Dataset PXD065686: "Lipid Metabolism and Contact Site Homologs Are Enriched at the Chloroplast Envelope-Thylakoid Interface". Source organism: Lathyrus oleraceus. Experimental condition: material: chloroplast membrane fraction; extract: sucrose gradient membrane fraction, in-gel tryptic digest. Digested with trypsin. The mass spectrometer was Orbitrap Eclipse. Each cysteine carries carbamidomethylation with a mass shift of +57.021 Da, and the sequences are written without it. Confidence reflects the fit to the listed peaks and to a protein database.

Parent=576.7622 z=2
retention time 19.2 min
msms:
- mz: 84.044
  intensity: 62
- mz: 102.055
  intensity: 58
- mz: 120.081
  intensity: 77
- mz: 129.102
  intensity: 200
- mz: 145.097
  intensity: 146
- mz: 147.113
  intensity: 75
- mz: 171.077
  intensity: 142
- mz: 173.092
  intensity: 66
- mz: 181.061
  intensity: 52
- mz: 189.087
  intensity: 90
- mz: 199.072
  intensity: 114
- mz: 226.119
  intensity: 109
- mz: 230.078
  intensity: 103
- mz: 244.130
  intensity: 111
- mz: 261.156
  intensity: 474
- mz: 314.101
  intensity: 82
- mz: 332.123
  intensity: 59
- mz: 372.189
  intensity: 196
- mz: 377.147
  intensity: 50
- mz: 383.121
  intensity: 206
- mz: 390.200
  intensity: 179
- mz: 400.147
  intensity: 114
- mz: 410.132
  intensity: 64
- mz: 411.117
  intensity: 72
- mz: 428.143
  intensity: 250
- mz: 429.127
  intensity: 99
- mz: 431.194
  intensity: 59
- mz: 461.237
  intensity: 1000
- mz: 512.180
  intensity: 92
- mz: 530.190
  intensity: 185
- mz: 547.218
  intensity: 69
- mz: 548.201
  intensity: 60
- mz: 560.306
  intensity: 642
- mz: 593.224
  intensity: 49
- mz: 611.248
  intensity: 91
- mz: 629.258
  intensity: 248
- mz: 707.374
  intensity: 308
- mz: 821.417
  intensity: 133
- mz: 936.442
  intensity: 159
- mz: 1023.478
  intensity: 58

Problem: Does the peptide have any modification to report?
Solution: None.

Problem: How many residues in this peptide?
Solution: A total of 10 residues.

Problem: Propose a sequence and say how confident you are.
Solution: {"ESDNFVAENK": 0.99}

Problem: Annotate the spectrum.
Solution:
84.044 immonium E-H2O
102.055 a1
120.081 immonium F
129.102 y1-H2O
147.113 y1
189.087 a2
199.072 b2-H2O
230.078 int DN
244.130 y2-NH3
261.156 y2
314.101 b3-H2O
372.189 y3-H2O
377.147 int DNF
390.200 y3
428.143 b4-H2O
429.127 b4-NH3
461.237 y4
560.306 y5
593.224 b5
707.374 y6
821.417 y7
936.442 y8
1023.478 y9

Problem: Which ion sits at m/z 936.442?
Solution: m/z 936.442 represents y8, namely the last 8 residues (DNFVAENK), charge 1+.

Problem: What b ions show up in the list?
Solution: b5.